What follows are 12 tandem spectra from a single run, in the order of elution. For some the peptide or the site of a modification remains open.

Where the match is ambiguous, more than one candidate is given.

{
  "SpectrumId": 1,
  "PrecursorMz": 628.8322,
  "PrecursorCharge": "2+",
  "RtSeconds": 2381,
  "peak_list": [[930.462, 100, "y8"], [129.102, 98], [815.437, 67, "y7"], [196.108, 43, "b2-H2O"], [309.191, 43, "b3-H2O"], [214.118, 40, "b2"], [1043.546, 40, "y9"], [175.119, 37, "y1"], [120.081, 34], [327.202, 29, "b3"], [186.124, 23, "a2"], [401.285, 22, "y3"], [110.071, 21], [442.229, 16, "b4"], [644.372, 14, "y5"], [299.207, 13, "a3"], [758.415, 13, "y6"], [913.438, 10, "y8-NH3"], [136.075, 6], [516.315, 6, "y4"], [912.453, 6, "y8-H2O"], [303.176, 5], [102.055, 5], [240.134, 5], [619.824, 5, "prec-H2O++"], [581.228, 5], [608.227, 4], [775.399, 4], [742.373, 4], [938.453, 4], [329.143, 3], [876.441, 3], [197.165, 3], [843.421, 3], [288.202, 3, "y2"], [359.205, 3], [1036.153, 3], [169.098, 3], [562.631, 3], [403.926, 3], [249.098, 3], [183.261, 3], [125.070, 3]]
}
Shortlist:
* [+27.9949]-GKLDGNQDLIR (0.90)
Precursor mass error: -1.8 ppm; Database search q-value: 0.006; Protein's organism: Homo sapiens

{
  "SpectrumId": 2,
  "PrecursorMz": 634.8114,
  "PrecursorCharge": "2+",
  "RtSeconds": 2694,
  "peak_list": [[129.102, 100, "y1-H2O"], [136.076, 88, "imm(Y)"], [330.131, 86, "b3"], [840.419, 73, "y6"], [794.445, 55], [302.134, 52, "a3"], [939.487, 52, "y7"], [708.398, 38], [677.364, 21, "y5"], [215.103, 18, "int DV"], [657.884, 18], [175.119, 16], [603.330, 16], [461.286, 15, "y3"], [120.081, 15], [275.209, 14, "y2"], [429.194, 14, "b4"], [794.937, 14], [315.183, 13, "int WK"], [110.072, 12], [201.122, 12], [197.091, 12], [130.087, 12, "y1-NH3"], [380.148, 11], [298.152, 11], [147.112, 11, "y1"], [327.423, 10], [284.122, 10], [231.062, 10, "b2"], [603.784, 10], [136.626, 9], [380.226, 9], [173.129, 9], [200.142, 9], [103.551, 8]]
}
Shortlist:
* [+27.9949]-SDVVYTDWKK (0.70)
* S[+27.9949]DVVYTDWKK (0.15)
The site of the modification is ambiguous.
Protein's organism: Homo sapiens

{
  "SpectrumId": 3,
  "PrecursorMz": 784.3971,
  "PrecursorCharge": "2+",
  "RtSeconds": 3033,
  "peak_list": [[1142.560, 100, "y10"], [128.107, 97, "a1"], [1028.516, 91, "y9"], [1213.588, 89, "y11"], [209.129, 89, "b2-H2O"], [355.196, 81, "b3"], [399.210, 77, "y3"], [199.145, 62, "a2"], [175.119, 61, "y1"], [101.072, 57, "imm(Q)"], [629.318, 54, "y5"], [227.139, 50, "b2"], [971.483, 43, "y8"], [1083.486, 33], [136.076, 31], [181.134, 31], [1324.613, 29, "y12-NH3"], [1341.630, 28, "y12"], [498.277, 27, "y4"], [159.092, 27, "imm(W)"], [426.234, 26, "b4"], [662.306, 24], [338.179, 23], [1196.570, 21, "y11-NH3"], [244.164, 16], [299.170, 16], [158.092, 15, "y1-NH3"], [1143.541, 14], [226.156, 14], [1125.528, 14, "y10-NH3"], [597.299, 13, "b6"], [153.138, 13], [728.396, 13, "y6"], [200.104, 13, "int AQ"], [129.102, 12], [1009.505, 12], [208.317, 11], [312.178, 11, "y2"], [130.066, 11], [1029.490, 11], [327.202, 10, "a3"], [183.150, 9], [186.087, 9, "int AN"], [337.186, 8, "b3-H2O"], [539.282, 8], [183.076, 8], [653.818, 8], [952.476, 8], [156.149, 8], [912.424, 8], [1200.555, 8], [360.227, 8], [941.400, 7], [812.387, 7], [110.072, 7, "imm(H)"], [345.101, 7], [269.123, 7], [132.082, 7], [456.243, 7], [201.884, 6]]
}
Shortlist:
* [+42.0106]-LAQANGWGVMVSHR (0.85)
Precursor mass error: +4.5 ppm; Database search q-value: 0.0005; Protein's organism: Homo sapiens

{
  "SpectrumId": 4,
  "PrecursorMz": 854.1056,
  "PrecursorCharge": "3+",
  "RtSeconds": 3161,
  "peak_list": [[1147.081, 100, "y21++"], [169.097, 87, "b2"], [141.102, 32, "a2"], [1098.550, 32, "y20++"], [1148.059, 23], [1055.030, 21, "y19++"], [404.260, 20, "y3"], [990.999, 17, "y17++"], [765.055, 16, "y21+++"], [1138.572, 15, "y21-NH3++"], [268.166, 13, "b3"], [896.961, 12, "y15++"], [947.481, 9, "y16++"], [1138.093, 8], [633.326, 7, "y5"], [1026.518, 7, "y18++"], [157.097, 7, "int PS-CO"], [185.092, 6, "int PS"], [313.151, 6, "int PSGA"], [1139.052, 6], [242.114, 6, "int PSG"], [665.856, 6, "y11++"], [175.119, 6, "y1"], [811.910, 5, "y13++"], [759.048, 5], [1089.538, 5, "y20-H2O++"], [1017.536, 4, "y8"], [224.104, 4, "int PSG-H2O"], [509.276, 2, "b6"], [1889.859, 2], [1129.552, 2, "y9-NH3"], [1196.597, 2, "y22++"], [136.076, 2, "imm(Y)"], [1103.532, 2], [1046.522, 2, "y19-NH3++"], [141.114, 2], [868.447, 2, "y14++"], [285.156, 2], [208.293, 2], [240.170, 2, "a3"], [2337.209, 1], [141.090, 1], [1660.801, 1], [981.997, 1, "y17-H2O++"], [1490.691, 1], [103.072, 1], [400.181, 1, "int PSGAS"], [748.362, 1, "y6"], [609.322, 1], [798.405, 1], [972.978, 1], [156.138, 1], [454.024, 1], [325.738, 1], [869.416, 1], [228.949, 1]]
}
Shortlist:
* [+26.0157]-AAVPSGASTGIYEALELRDNDKTR (0.85)
Precursor mass error: +0.8 ppm; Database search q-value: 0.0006; Protein's organism: Homo sapiens

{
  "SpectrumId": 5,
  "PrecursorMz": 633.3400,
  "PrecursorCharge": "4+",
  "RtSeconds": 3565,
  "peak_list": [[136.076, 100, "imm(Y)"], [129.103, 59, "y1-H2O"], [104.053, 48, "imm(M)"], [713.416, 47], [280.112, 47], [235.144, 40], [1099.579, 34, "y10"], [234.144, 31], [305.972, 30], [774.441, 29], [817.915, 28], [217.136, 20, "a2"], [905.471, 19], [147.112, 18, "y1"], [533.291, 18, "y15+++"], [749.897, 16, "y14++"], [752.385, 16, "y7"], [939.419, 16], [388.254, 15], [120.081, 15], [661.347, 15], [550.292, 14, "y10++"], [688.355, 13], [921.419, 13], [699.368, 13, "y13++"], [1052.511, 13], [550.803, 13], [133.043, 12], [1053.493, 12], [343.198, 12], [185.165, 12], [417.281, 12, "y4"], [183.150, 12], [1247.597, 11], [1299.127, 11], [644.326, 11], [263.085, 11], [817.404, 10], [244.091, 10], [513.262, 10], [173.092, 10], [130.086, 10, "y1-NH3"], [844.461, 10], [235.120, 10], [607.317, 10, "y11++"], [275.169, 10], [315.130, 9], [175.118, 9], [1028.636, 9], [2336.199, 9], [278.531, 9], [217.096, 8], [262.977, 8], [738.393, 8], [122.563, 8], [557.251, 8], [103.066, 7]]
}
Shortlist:
* LMNESLMLVTALNPHIGYDKAAK picked at isotope +1 (0.85)
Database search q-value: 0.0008; Protein's organism: Homo sapiens

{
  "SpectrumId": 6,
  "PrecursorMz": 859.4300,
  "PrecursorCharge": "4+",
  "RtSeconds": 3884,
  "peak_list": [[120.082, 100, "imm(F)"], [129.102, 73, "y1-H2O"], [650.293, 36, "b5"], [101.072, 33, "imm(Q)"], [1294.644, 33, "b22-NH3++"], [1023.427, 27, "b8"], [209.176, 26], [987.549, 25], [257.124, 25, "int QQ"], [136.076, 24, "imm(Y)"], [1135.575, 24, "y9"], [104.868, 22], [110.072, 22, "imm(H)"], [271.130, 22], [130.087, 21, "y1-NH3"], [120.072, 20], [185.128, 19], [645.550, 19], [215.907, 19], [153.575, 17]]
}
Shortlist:
* KFMQDPM[+15.9949]EIFVDDETKLTLHGLQQYYVK picked at isotope +2 (0.55)

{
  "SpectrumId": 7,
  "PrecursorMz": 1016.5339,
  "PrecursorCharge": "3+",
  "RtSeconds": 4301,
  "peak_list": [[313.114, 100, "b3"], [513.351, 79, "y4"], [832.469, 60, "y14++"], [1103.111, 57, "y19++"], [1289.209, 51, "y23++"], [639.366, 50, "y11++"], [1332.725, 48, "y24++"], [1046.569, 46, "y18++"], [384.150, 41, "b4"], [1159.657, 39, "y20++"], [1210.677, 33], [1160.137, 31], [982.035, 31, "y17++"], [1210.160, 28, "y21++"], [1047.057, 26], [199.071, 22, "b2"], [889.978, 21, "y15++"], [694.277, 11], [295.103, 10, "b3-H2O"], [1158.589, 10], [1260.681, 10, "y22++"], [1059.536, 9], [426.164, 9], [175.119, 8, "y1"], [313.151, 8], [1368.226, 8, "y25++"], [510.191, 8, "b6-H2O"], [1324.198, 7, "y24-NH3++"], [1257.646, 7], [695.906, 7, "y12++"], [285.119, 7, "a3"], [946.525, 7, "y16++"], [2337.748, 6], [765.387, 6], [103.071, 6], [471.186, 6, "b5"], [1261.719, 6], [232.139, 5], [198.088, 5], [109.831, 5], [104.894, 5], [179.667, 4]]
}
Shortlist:
* [+26.0157]-DGNASGTTLLEALDC[+57.0215]ILPPTRPTDKPLR (0.90)
Precursor mass error: +1.4 ppm; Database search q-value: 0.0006

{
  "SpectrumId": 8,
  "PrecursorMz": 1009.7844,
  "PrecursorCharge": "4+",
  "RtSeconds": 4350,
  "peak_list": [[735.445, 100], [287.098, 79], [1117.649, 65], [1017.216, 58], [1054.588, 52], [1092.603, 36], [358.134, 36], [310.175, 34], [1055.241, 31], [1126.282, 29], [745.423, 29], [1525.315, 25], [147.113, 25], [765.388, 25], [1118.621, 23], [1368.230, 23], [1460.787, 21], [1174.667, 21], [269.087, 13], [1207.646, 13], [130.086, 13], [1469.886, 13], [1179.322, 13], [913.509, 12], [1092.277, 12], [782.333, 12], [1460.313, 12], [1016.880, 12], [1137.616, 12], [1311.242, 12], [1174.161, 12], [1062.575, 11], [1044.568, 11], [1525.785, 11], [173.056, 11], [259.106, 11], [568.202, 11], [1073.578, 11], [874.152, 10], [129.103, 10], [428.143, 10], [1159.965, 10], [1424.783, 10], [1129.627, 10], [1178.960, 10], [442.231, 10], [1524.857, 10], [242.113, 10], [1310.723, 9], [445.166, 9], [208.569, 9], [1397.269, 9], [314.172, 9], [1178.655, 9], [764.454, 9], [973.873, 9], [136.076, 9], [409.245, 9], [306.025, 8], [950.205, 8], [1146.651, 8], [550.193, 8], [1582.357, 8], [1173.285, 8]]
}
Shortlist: not identified

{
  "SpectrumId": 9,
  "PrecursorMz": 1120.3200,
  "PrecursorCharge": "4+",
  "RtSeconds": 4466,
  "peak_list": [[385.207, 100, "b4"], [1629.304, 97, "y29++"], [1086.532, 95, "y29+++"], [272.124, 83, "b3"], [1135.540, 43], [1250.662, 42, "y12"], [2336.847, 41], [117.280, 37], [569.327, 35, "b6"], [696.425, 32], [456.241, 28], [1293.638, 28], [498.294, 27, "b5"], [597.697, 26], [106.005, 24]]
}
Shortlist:
* DVGILALEVYFPAQYVDQTDLEKYNNVEAGKYTVGLGQTR picked at isotope +1 (0.55)

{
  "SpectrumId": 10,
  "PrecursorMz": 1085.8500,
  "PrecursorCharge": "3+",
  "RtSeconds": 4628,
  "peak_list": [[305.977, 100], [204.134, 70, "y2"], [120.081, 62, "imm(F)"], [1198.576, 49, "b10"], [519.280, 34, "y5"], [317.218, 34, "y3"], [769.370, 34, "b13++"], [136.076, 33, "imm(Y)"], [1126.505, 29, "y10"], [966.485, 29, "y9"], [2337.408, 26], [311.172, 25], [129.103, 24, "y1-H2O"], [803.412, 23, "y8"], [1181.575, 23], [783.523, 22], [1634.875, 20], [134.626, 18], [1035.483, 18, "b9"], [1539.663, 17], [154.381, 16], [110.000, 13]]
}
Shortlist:
* EAGVLMYRDYPLELFMAQC[+57.0215]YGNISDLGK picked at isotope +2 (0.85)
* EAGVLMYRDYPLELFMAQ[+0.9840]C[+57.0215]YGNISDLGK picked at isotope +1 (0.05)
The extra dalton could be deamidation or an isotope peak.
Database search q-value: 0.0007; Protein's organism: Homo sapiens

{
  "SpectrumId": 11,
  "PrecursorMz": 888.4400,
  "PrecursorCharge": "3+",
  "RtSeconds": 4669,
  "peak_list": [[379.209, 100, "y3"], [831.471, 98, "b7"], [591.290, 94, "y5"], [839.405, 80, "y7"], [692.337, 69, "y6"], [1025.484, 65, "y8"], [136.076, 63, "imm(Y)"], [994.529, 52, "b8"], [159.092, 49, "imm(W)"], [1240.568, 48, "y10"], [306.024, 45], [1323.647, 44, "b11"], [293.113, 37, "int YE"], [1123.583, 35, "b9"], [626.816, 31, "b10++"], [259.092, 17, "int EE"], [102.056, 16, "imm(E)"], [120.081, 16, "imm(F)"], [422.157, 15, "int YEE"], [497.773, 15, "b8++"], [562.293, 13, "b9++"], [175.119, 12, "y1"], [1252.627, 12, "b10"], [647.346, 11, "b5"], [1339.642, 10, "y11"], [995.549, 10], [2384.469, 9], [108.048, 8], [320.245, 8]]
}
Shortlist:
* RLFTEALYEEAVSQWFTPDGFR picked at isotope +1 (0.99)
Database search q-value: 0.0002; Protein's organism: Homo sapiens

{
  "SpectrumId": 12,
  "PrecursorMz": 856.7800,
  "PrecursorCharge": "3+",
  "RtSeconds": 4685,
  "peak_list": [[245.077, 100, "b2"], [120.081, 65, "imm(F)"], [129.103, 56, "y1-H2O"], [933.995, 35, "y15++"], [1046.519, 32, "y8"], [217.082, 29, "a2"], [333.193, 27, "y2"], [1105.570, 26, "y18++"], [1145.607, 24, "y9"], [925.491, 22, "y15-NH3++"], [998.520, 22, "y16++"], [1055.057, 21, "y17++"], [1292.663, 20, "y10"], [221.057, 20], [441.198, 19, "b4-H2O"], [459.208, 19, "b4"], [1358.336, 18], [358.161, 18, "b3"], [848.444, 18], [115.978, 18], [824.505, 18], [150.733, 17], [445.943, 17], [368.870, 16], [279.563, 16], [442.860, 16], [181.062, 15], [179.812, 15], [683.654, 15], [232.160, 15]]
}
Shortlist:
* DELTLEGIKQ[+0.9840]FFVAVEREEWK picked at isotope +1 (0.90)
Protein's organism: Homo sapiens

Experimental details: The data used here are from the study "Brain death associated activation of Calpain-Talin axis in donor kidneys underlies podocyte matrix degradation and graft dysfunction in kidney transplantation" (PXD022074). Taxon: Homo sapiens. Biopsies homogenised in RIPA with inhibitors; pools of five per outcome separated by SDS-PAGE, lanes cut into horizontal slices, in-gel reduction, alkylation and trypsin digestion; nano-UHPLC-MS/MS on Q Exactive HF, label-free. enzyme=trypsin. Spectra were acquired on Q Exactive HF.